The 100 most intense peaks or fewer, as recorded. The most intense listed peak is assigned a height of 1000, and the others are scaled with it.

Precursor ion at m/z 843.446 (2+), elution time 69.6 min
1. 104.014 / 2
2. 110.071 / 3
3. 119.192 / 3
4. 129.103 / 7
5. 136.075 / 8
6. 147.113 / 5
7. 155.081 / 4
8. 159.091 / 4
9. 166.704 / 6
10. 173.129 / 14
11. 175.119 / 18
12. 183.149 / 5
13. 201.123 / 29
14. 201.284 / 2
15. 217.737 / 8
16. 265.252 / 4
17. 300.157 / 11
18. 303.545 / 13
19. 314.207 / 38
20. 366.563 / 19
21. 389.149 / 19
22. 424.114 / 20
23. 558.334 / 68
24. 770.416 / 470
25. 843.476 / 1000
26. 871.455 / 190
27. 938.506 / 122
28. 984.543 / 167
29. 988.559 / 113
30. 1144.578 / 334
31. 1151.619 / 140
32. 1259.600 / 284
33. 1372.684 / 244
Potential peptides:
1) SLILDC[Carbamidomethyl]LTPDVAAAAR, probability 99%
PTMs: carbamidomethylation on C6 | Calculated monoisotopic mass: 1684.8818 Da | Share of listed intensity explained: 56% | From protein: Uncharacterized protein (CHLRE_19g751197v5, A0A2K3CNG0) | Location: 381-396 | Stretches of unproven order: S1-L2, P9-D10, V11-A15
Fragment annotation:
770.416: y8
1144.578: y11
1259.600: y12
1372.684: y13
871.455: y9
984.543: y10
558.334: y6
314.207: b3
201.123: b2
389.149: internal-LDC[Carbamidomethyl]
175.119: y1
173.129: a2

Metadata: Sample from Chlamydomonas reinhardtii. Sample conditions: material: cells, membrane-enriched pellet; treatment: control (UV-B blocked); time: 16 h; medium: High Salt Medium. Enzymatic digestion was performed using trypsin. Which instrument? Q Exactive HF.